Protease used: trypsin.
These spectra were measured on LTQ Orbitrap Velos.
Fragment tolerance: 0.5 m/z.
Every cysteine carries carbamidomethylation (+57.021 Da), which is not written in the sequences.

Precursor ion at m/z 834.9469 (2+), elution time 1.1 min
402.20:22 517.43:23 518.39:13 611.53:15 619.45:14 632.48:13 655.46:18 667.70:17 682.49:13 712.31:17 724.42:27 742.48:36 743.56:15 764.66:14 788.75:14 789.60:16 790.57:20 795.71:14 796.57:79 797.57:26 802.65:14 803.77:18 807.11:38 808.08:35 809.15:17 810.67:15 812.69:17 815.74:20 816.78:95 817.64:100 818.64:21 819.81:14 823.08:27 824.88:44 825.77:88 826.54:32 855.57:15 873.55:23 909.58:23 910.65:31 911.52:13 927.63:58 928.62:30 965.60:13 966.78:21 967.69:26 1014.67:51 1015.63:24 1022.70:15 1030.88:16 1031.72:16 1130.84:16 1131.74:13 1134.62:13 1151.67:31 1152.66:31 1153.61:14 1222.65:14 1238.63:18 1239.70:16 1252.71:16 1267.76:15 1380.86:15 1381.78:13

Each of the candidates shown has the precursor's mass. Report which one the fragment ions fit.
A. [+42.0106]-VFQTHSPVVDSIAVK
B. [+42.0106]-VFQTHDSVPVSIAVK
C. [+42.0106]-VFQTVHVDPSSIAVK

It's A: [+42.0106]-VFQTHSPVVDSIAVK.

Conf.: 85%
Fragment ions: 517.43 [y5]; 632.48 [y6]; 927.63 [y9]; 1014.67 [y10]; 1151.67 [y11]; 1252.71 [y12]; 1380.86 [y13]; 764.66 [y14 2+]; 655.46 [b5]; 742.48 [b6]; 1152.66 [b10]; 909.58 [y9-H2O]; 724.42 [b6-H2O]; 1134.62 [b10-H2O]; 1222.65 [b11-NH3]; 825.77 [p-H2O 2+]; 743.56 [b6 13C]; 928.62 [y9 13C]; 1015.63 [y10 13C]; 1153.61 [b10 13C]; 1381.78 [y13 13C]